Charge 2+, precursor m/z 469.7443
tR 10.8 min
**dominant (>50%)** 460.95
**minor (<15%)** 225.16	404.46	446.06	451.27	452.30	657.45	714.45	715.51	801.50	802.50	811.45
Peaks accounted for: y7+ = 657.45 | y8+ = 714.45 | y9+ = 801.50 | b2+ = 225.16 | parent-H2O++ = 460.95 | y8+ M+1 = 715.51 | y9+ M+1 = 802.50
Assignment: HSGPGVGATR
Reliability: 90%
Mods: none; Molecular formula: C38H63N15O13; Calculated mass: 937.4730 Da; Mass error: +1.1 ppm; Share of listed intensity explained: 92%; Backbone bonds with an ion: 3 of 9; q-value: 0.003; Stretches of unproven order: P4-R10

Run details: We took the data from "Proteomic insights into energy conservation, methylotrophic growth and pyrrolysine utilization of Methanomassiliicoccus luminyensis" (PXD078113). organism=Methanomassiliicoccus luminyensis B10. Conditions of this sample: strain: B10 (DSM 25720); material: cell pellet; medium: Mpt1 medium with 16.7 mM trimethylamine; setting: anoxic batch culture, H2/CO2 80:20, 37 °C, dark; time: early exponential growth phase; extract: whole-cell protein, SDS-PAGE in-gel digest. enzyme=trypsin. Fragmentation was carried out by CID, with LTQ Orbitrap as the instrument. Low-resolution MS/MS; allow 0.5 m/z on fragment masses.